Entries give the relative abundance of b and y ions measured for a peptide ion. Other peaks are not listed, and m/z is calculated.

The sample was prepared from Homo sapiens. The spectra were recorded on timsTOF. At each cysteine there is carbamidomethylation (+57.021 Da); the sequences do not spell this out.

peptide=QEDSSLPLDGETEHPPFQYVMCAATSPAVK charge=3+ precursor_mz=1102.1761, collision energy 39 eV
501.3031 38 y5
660.2835 78 b6
673.3879 77 y7
744.4250 54 y8
904.4557 45 y9
952.4633 67 y17++
1035.4962 38 y10
1067.5084 77 y19++
1134.5646 52 y11
1160.5405 42 y21++
1323.1223 97 y24++
1425.6865 100 y13

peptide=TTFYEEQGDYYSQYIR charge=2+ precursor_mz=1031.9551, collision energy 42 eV
288.2030 50 y2
350.1711 50 b3
451.2664 67 y3
513.2344 24 b4
642.2770 100 b5
666.3569 55 y5
771.3196 37 b6
829.4203 50 y6
899.3781 27 b7
992.4836 60 y7
1071.4265 17 b9
1107.5105 35 y8
1164.5320 27 y9
1292.5906 22 y10
1397.5532 34 b11
1421.6332 60 y11
1550.6758 52 y12

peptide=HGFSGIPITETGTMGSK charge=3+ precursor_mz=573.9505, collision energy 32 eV
291.1663 9 y3
341.1654 7 y7++
342.1561 11 b3
348.6768 13 b7++
405.2189 6 b8++
422.2068 16 y4
429.1881 17 b4
486.2096 25 b5
512.7526 16 y10++
523.2545 17 y5
561.2790 14 y11++
580.2759 8 y6
599.2936 100 b6
599.2986 8 b12++
681.3236 17 y7
696.3464 8 b7
715.3427 6 b14++
763.3820 4 y15++
787.3694 5 b16++
809.4305 5 b8
810.3662 35 y8
910.4781 6 b9
911.4139 54 y9
1024.4979 6 y10
1121.5507 17 y11